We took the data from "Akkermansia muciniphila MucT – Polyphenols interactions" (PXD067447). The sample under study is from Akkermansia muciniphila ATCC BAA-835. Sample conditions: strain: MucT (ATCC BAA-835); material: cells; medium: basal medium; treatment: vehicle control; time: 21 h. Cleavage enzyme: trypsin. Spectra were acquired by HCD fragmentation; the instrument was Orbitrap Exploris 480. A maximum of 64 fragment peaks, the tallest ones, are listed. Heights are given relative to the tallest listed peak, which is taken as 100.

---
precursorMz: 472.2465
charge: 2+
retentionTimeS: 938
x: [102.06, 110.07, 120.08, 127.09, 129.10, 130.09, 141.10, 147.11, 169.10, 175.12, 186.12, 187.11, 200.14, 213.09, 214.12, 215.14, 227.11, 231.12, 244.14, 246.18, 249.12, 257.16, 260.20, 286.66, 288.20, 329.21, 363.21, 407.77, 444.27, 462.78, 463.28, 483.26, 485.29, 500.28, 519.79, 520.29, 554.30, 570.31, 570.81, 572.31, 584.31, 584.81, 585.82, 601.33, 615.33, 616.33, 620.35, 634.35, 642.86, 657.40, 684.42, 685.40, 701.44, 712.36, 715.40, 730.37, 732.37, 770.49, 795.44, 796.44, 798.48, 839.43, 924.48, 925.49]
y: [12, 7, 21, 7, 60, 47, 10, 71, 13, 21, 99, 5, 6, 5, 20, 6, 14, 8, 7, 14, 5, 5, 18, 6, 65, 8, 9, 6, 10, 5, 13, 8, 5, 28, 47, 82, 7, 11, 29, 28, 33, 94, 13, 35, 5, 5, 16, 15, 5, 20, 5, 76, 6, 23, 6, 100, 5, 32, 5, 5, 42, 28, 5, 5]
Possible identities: {"NVETPDLR": "99%"}
Formula: C39H66N12O15
Calculated mass: 942.4771 Da
Error: +1.5 ppm
Bond coverage: 5 of 7
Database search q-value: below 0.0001
Protein's organism: Akkermansia muciniphila
Order not shown by the fragments: N1-V2, P5-D6
Annotation:
| m/z | ion |
|---|---|
| 102.06 | imm(E) |
| 175.12 | y1 |
| 186.12 | a2 |
| 214.12 | b2 |
| 288.20 | y2 |
| 483.26 | y4-NH3 |
| 500.28 | y4 |
| 601.33 | y5 |
| 712.36 | y6-H2O |
| 730.37 | y6 |
Likely interfering peptide: SRIQSLIK/2 at m/z 472.80, with y1 147.11, b2 244.14, y2 260.20, b4 485.29, b5 572.31, b6 685.40, b7 798.48